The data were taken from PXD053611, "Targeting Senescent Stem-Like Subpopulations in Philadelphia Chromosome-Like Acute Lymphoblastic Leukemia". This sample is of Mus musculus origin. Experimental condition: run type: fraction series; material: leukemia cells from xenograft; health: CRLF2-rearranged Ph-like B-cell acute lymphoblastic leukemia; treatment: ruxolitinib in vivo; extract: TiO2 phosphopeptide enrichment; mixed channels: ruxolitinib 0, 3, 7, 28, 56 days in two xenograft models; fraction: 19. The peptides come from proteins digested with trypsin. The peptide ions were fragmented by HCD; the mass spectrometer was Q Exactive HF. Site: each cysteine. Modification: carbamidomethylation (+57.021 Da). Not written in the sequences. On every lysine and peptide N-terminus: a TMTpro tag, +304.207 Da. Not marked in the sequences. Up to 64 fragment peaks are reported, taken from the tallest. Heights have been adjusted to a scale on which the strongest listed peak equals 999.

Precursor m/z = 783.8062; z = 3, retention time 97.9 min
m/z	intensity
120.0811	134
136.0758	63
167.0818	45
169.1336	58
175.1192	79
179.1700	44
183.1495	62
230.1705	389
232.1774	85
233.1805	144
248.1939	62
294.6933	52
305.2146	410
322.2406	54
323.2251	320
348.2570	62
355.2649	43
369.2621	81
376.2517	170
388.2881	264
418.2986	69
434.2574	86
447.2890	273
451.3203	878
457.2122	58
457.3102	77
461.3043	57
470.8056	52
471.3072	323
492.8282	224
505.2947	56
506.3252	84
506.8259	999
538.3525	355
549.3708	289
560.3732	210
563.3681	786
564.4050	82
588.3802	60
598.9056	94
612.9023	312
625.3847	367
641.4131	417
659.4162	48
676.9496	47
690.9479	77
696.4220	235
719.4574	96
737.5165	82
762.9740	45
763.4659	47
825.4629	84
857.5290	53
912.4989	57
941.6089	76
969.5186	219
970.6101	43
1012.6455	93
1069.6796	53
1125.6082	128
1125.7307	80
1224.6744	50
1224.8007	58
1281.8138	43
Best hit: KGFALVGVGSEASSK
Conf.: 99%
Formula: C87[13C]21H180N20[15N]6O30; Calculated monoisotopic mass: 2348.3885 Da; Intensity explained: 62%; Cleavages seen: 13 of 14; Termini: one end was not made by the enzyme; Residues the ladder does not order: G2-F3
Matched peaks: 506.8259 b4(2+) | 451.3203 y1 | 563.3681 b5(2+) | 641.4131 b7(2+) | 305.2146 intact tag | 625.3847 y3 | 538.3525 y2 | 471.3072 b3(2+) | 612.9023 b6(2+) | 696.4220 y4 | 969.5186 y7 | 120.0811 imm. F | 1125.6082 y9 | 719.4574 b9(2+) | 1012.6455 b4 | 825.4629 y5 | 737.5165 b1 | 369.2621 b1(2+) | 1125.7307 b5 | 690.9479 b8(2+) | 941.6089 b3 | 1224.8007 b6 | 912.4989 y6 | 1224.6744 y10 | 762.9740 b10(2+) | 1281.8138 b7